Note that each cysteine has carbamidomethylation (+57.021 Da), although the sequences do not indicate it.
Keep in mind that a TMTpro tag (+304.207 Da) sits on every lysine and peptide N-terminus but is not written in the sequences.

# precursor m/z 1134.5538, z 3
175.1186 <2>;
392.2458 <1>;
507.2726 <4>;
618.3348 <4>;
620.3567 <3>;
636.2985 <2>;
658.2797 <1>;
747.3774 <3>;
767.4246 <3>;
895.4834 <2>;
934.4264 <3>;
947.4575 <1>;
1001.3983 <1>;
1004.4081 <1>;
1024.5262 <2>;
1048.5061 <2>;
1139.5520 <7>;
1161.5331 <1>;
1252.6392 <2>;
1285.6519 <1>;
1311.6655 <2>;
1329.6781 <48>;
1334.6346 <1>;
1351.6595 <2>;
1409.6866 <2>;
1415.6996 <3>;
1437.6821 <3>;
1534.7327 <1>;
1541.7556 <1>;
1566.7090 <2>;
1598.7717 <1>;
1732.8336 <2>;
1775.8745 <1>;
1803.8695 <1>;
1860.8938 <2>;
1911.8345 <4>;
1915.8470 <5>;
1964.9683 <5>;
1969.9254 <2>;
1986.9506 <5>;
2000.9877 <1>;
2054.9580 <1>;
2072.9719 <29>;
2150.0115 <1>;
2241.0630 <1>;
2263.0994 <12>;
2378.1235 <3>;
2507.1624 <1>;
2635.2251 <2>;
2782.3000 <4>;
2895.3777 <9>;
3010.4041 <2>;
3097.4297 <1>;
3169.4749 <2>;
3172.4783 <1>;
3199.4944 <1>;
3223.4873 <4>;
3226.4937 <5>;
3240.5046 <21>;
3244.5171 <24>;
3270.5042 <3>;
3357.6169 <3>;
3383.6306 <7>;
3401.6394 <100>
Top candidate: unassigned

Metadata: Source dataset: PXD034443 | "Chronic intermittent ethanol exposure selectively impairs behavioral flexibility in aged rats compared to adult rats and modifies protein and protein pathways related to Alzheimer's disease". Species: Rattus norvegicus. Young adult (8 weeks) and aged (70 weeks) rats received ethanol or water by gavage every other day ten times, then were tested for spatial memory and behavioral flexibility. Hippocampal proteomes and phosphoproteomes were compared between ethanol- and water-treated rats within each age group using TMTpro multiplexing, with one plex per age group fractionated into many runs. Experimental condition: material: hippocampus; time: aged (70 weeks old at start); tmt mix: ethanol gavage and water gavage rats; fraction: 17. Cleaved with trypsin. Spectra were acquired on Q Exactive HF.